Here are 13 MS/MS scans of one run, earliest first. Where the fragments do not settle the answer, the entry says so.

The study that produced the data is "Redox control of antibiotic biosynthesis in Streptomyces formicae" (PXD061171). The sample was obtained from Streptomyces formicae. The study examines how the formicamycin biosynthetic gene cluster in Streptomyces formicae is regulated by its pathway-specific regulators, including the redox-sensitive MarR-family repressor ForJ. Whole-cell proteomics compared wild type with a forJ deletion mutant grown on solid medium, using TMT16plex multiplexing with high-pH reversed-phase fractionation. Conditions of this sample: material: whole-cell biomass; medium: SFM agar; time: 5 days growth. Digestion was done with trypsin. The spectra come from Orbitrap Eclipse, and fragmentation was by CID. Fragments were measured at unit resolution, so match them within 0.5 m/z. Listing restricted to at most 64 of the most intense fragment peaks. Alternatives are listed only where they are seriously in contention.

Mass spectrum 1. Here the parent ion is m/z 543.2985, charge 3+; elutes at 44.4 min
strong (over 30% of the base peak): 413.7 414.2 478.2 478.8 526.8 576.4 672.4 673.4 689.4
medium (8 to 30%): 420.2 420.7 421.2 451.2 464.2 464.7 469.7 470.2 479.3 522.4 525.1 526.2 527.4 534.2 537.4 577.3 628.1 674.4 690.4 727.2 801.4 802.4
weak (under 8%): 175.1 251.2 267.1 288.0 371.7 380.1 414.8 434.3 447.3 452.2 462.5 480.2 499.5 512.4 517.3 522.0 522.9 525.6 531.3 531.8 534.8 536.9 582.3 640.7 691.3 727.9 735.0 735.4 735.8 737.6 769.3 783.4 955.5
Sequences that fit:
1. [TMTpro]-AAEIHEPTAVER via the M+1 peak [0.99]
Molecular formula: C64[13C]7H116N18[15N]2O23
Calculated monoisotopic mass: 1625.8698 Da
Backbone bonds with an ion: 6 of 11
Taxon: Streptomyces formicae
Precursor neutral mass: 1626.874 Da (M+1 peak)
Ions assigned:
ion	m/z
y1	175.1
b5²⁺	413.7
b2	447.3
y8²⁺	470.2
b6²⁺	478.8
y9²⁺	526.2
parent-H2O³⁺	537.4
b3	576.4
y6	672.4
b4	689.4
b4+i	690.4
b11²⁺	727.2
y7	801.4
b6	955.5

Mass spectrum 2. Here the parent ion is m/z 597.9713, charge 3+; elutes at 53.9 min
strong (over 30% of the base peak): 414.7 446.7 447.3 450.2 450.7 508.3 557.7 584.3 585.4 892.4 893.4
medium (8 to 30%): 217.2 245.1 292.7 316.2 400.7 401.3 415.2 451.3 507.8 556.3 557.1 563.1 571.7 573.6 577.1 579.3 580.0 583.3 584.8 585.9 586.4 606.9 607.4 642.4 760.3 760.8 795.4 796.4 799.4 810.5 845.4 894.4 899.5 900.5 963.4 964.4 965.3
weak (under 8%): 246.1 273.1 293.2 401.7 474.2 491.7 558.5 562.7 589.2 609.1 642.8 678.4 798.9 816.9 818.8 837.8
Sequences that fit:
1. [TMTpro]-AAHPFAPPC[Carbamidomethyl]YAER via the M+1 peak [0.60]
Precursor neutral mass: 1790.892 Da (M+1 peak)
Ions assigned:
ion	m/z
b3²⁺	292.7
b5²⁺	414.7
y7²⁺	446.7
b2	447.3
b6²⁺	450.7
b3	584.3
y6	795.4
b5-H2O	810.5
y7	892.4
b6	899.5
y8	963.4

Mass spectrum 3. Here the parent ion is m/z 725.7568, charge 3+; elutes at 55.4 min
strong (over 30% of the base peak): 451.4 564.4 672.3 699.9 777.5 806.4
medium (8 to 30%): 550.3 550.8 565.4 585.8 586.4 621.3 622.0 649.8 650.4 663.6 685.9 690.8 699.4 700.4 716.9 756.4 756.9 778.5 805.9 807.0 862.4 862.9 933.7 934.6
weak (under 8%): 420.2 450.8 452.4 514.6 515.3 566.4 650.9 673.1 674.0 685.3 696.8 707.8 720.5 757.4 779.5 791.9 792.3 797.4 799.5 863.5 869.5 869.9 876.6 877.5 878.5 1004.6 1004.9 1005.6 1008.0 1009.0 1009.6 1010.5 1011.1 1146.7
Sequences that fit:
1. [TMTpro]-SNVGHTQAAAGVGGVIK[TMTpro] via the M+1 peak [0.99]
Molecular formula: C82[13C]14H162N24[15N]4O28
Calculated monoisotopic mass: 2173.2464 Da
Backbone bonds with an ion: 11 of 16
Taxon: Streptomyces formicae
Precursor neutral mass: 2174.249 Da (M+1 peak)
Ions assigned:
ion	m/z
y1	451.4
y1+i	452.4
b8²⁺	550.3
y2	564.4
y2+i	565.4
b9²⁺	585.8
b10²⁺	621.3
b11²⁺	649.8
y3	663.6
b12²⁺	699.9
y4	720.5
b14²⁺	756.4
y5	777.5
b5	799.5
b15²⁺	806.4
b16²⁺	862.9
y6	876.6
y6+i	877.5
y7	933.7
y8	1004.6
y10	1146.7

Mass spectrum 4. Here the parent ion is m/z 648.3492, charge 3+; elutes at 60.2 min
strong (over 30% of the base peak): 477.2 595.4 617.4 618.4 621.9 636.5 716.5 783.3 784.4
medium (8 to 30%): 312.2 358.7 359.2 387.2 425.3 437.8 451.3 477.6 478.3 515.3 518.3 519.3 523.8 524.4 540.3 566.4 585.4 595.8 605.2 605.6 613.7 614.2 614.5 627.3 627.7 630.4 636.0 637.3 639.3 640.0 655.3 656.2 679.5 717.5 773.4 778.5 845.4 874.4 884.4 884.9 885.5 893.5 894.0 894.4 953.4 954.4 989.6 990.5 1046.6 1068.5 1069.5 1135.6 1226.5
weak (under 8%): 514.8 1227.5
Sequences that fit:
1. [TMTpro]-AAAVVGTDGIQDDLHR via the M+1 peak [0.99]
Molecular formula: C76[13C]7H137N23[15N]2O28
Calculated monoisotopic mass: 1941.0240 Da
Backbone bonds with an ion: 13 of 15
Taxon: Streptomyces formicae
Precursor neutral mass: 1942.026 Da (M+1 peak)
Ions assigned:
ion	m/z
y2	312.2
y3	425.3
y8²⁺	477.2
b9-H2O²⁺	514.8
b3	518.3
b3+i	519.3
b9²⁺	523.8
y4	540.3
y10²⁺	585.4
y11²⁺	613.7
b4	617.4
b4+i	618.4
y5-H2O	637.3
y5	655.3
b5	716.5
b5+i	717.5
b6	773.4
y6	783.3
y6+i	784.4
b7	874.4
b15²⁺	884.9
y8	953.4
b8	989.6
b8+i	990.5
b9	1046.6
y9	1068.5
y9+i	1069.5
y11	1226.5
y11+i	1227.5

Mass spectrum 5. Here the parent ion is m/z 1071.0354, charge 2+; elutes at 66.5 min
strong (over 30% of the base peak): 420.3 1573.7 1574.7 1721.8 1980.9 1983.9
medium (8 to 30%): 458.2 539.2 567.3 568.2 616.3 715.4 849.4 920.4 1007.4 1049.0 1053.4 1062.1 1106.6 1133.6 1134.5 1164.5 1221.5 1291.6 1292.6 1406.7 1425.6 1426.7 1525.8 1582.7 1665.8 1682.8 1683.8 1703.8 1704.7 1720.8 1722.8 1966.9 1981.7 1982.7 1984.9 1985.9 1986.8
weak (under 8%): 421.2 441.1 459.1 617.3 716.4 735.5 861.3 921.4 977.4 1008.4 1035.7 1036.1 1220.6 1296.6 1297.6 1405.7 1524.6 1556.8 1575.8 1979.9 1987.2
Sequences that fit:
1. [TMTpro]-DFPANAGGVYEVGTPGER via the M+1 peak [0.98]
Molecular formula: C88[13C]7H143N23[15N]2O31
Calculated monoisotopic mass: 2139.0557 Da
Backbone bonds with an ion: 12 of 17
Taxon: Streptomyces formicae
Precursor neutral mass: 2140.056 Da (M+1 peak)
Ions assigned:
ion	m/z
b1	420.3
b1+i	421.2
y4-NH3	441.1
y4	458.2
a2	539.2
b2	567.3
b2+i	568.2
y6	616.3
y7	715.4
y7+i	716.4
b4	735.5
b5	849.4
b6	920.4
b6+i	921.4
b7	977.4
y9	1007.4
y9+i	1008.4
y10	1106.6
b9	1133.6
y12	1220.6
y13	1291.6
b10	1296.6
y14	1405.7
b11	1425.6
b12	1524.6
y16-NH3	1556.8
y16	1573.7
b14-NH3	1665.8
b14	1682.8
y17-NH3	1703.8
y17-NH3+i	1704.7
y17	1720.8

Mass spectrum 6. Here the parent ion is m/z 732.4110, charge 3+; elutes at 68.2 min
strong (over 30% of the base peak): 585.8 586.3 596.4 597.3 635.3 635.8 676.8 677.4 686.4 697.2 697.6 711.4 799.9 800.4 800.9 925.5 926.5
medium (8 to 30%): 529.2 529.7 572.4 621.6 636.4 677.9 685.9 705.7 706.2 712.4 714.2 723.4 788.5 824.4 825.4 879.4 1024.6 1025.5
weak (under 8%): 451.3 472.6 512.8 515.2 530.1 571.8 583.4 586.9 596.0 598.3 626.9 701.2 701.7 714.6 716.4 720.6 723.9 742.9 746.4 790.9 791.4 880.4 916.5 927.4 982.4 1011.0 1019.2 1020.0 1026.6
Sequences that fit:
1. [TMTpro]-IHDTATGGLVTLDPGPVAR via the M+1 peak [0.99]
Molecular formula: C90[13C]7H161N25[15N]2O30
Calculated monoisotopic mass: 2193.2078 Da
Backbone bonds with an ion: 7 of 18
Taxon: Streptomyces formicae
Precursor neutral mass: 2194.211 Da (M+1 peak)
Ions assigned:
ion	m/z
y10²⁺	512.8
b8²⁺	529.2
b9²⁺	585.8
y6	596.4
y6+i	597.3
b10²⁺	635.3
y14²⁺	677.4
b11²⁺	685.9
y7	711.4
b13²⁺	800.4
y8	824.4
y8+i	825.4
y9 or b16²⁺	925.5
y10	1024.6

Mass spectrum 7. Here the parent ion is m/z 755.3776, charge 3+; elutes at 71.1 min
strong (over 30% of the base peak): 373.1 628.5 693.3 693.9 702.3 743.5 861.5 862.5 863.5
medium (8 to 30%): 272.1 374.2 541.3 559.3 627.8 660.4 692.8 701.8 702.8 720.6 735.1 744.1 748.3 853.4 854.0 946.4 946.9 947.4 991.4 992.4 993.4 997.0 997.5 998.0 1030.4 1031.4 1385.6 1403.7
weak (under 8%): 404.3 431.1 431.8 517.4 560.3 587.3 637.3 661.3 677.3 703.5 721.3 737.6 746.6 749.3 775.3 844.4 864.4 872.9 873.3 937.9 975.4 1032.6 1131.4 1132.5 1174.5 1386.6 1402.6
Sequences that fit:
1. [TMTpro]-EGWALPGGTVESDTGETPR via the M+1 peak [0.99]
Molecular formula: C91[13C]7H152N24[15N]2O35
Calculated monoisotopic mass: 2262.1089 Da
Backbone bonds with an ion: 10 of 18
Taxon: Streptomyces formicae
Precursor neutral mass: 2263.111 Da (M+1 peak)
Ions assigned:
ion	m/z
y2	272.1
y3	373.1
y3+i	374.2
y8²⁺	431.8
y5-H2O	541.3
y5	559.3
b10-H2O²⁺	627.8
b10²⁺	637.3
y6	660.4
b3	677.3
y14²⁺	702.3
b4	748.3
b4+i	749.3
y7	775.3
b14²⁺	853.4
b5	861.5
b16²⁺	946.4
y9	991.4
b17²⁺	997.0
b7-H2O	997.5
y11-NH3	1174.5
y14-NH3	1385.6
y14-NH3+i	1386.6
y14	1402.6

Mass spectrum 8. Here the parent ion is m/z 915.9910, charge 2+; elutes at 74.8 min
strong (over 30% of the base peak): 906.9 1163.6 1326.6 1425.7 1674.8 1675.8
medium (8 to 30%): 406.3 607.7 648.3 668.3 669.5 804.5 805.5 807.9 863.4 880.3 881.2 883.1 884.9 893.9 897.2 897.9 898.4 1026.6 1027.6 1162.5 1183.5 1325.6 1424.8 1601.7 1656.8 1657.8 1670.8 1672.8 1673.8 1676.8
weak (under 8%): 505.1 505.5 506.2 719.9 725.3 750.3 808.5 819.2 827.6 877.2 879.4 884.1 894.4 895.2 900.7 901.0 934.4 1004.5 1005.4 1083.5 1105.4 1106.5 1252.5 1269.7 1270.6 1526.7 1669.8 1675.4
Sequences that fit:
1. [TMTpro]-TVYGTAEGVSWISR via the M+1 peak [0.99]
Molecular formula: C76[13C]7H129N19[15N]2O25
Calculated monoisotopic mass: 1828.9644 Da
Backbone bonds with an ion: 9 of 13
Taxon: Streptomyces formicae
Precursor neutral mass: 1829.967 Da (M+1 peak)
Ions assigned:
ion	m/z
b1	406.3
b2	505.5
y5	648.3
b3	668.3
b4	725.3
y7	804.5
b5-H2O	808.5
b6-H2O	879.4
parent-H2O²⁺	906.9
y9	1004.5
b7	1026.6
b7+i	1027.6
b8	1083.5
y10	1105.4
y11	1162.5
b10	1269.7
b10+i	1270.6
y12	1325.6
y13	1424.8

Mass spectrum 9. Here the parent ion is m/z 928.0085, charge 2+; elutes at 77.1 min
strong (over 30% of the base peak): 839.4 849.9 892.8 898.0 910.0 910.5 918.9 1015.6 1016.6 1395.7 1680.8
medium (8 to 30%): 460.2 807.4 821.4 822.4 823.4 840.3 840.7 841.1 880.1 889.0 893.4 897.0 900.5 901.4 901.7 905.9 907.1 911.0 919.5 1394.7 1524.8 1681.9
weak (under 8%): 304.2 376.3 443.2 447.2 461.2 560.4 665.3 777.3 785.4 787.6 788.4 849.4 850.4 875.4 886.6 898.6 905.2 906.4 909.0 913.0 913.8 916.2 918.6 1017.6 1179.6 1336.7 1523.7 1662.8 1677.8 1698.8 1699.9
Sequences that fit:
1. [TMTpro]-AALGGLLDYTDERR via the M+1 peak [0.99]
Molecular formula: C74[13C]7H133N21[15N]2O26
Calculated monoisotopic mass: 1852.9968 Da
Backbone bonds with an ion: 9 of 13
Taxon: Streptomyces formicae
Precursor neutral mass: 1854.002 Da (M+1 peak)
Ions assigned:
ion	m/z
b1	376.3
y3-NH3	443.2
b2	447.2
y3	460.2
y3+i	461.2
b3	560.4
b6	787.6
y6-H2O	821.4
y6-NH3	822.4
y6-NH3+i	823.4
y6	839.4
y6+i	840.3
b13²⁺	840.7
b7	900.5
parent-H2O²⁺	918.9
parent-NH3²⁺	919.5
b8	1015.6
b11	1394.7
b12	1523.7
b13-NH3	1662.8

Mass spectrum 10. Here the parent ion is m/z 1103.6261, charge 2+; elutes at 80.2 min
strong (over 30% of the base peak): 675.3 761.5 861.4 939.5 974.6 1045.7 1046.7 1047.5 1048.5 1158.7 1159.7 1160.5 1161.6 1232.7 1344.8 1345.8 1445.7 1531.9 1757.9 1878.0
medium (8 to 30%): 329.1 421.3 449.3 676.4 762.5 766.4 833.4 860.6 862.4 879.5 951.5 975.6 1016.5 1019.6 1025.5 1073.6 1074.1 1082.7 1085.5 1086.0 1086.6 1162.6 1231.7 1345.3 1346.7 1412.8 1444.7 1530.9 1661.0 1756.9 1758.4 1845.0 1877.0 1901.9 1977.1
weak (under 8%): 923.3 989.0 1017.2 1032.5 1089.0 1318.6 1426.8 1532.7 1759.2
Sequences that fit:
1. [TMTpro]-GSPEWWIANVK[TMTpro]PGR via the M+1 peak [0.75]
2. [TMTpro]-GSPEWWIAN[Deamidated]VK[TMTpro]PGR [0.25]
Deamidation and a 13C precursor both add about 1 Da.
Taxon: Streptomyces formicae
Precursor neutral mass: 2205.238 Da (M+1 peak)
Ions assigned, taking the likeliest candidate:
ion	m/z
y3	329.1
a2	421.3
b2	449.3
b4	675.3
b4+i	676.4
y4	761.5
y4+i	762.5
y10²⁺	766.4
a5	833.4
y5	860.6
b5	861.4
b5+i	862.4
y6	974.6
y6+i	975.6
a6	1019.6
y7	1045.7
y8	1158.7
b8	1231.7
y9	1344.8
b9	1345.8
b9+i	1346.7
b10-H2O	1426.8
b10	1444.7
y10	1530.9
y12	1756.9
b11	1877.0

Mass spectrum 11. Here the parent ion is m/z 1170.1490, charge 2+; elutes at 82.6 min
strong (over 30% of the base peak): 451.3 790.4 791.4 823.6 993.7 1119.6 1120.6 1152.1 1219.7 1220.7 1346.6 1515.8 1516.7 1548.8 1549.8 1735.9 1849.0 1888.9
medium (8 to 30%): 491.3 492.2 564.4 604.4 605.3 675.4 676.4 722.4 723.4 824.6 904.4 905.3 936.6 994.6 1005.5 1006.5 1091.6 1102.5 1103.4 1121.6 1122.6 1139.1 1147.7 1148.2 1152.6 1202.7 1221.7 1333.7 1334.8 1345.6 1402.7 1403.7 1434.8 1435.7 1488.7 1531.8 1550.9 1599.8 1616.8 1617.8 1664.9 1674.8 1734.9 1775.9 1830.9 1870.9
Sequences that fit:
1. [TMTpro]-WIADNTN[Deamidated]PEGLTGTLK[TMTpro] [0.50]
2. [TMTpro]-WIADN[Deamidated]TNPEGLTGTLK[TMTpro] [0.30]
3. [TMTpro]-WIADNTNPEGLTGTLK[TMTpro] via the M+1 peak [0.05]
Deamidation and a 13C precursor both add about 1 Da.
Taxon: Streptomyces formicae
Precursor neutral mass: 2338.283 Da
Ions assigned, taking the likeliest candidate:
ion	m/z
y1	451.3
b1	491.3
b1+i	492.2
y2	564.4
b2	604.4
b3	675.4
b3+i	676.4
y4	722.4
y4+i	723.4
b4	790.4
b4+i	791.4
y5	823.6
y5+i	824.6
b5	904.4
y6	936.6
y7	993.7
y7+i	994.6
b6	1005.5
b7-H2O	1102.5
b7	1120.6
b7+i	1121.6
y8	1122.6
y9-NH3	1202.7
y9	1219.7
y10	1334.8
b9	1346.6
b10	1403.7
a11	1488.7
y12-H2O	1531.8
y12	1549.8
y12+i	1550.9
b12-H2O	1599.8
b12	1617.8
y13	1664.9
b13	1674.8
y14	1735.9
b14	1775.9
y15-H2O	1830.9
y15	1849.0
b15-H2O	1870.9
b15	1888.9

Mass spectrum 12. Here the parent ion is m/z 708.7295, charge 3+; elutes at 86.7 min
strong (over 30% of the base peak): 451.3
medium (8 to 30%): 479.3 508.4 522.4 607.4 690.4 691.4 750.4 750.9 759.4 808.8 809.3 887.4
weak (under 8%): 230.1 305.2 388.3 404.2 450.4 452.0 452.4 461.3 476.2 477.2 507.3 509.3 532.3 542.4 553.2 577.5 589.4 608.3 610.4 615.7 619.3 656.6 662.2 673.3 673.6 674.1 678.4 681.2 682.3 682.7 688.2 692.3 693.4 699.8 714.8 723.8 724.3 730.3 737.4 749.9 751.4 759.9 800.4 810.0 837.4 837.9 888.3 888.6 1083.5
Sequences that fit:
1. [TMTpro]-PGNAGWPVFDTAVGK[TMTpro] [0.90]
Molecular formula: C86[13C]14H152N20[15N]4O26
Calculated monoisotopic mass: 2123.1661 Da
Precursor mass error: +0.3 ppm
Backbone bonds with an ion: 7 of 14
Precursor neutral mass: 2123.167 Da
Ions assigned:
ion	m/z
y1	451.3
y2	508.4
y2+i	509.3
y3	607.4
y3+i	608.3
b9²⁺	615.7
y9²⁺	619.3
b10²⁺	673.6
b11²⁺	723.8
b12-H2O²⁺	750.4
b12²⁺	759.4
b13²⁺	808.8
b14²⁺	837.4
b6	887.4
b6+i	888.3

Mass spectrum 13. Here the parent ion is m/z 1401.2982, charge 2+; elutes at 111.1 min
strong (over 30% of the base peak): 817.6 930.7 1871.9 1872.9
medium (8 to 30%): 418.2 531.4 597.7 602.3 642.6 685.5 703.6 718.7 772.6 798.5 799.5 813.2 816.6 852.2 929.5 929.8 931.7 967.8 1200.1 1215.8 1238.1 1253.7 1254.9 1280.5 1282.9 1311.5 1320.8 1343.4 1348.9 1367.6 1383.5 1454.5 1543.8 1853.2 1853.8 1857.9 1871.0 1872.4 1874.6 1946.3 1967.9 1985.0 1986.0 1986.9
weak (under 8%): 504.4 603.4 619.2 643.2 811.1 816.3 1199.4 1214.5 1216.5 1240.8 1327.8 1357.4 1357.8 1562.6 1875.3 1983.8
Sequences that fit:
1. [TMTpro]-LLATLLPDDVTEGTISTLPIAWR via the M+2 peak [0.90]
Molecular formula: C122[13C]7H212N28[15N]2O38
Calculated monoisotopic mass: 2798.5754 Da
Backbone bonds with an ion: 7 of 22
Taxon: Streptomyces formicae
Precursor neutral mass: 2800.582 Da (M+2 peak)
Ions assigned:
ion	m/z
b1	418.2
b2	531.4
b3	602.3
b3+i	603.4
b4-H2O	685.5
b4	703.6
y14²⁺	772.6
b5-H2O	798.5
b5	816.6
b6	929.8
a10	1327.8
y14	1543.8
y17	1871.0
y18	1983.8